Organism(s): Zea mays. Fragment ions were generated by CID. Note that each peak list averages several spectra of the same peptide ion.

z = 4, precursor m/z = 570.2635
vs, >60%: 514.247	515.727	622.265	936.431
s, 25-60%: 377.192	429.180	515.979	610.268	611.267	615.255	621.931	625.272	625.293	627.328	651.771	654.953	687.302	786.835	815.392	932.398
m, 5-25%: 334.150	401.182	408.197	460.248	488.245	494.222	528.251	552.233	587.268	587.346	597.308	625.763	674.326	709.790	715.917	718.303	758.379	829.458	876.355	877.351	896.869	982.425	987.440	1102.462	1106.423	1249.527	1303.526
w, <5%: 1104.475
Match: FAPVAGYHWFDGDGMIHAMR, 0.99
PTMs: none
Molecular formula: C105H144N28O26S2
Share of listed intensity explained: 69%
Residues whose order the peaks leave open: F1-A2, G6-Y7, G12-D13, A18-R20
Fragment annotation:
377.192 → y3
514.247 → y4
627.328 → y5
758.379 → y6
815.392 → y7
408.197 → y7 2+
987.440 → y9
494.222 → y9 2+
1102.462 → y10
1249.527 → y11
625.272 → y11 2+
718.303 → y12 2+
786.835 → y13 2+
896.869 → y15 2+
932.398 → y16 2+
621.931 → y16 3+
654.953 → y17 3+
687.302 → y18 3+
515.727 → y18 4+
709.790 → y12-NH3 2+
334.150 → int(WF)
429.180 → int(AGYH)
488.245 → int(PVAGY)
625.293 → int(PVAGYH)
515.979 → y18 4+ 13C
622.265 → y16 3+ 13C
625.763 → y11 2+ 13C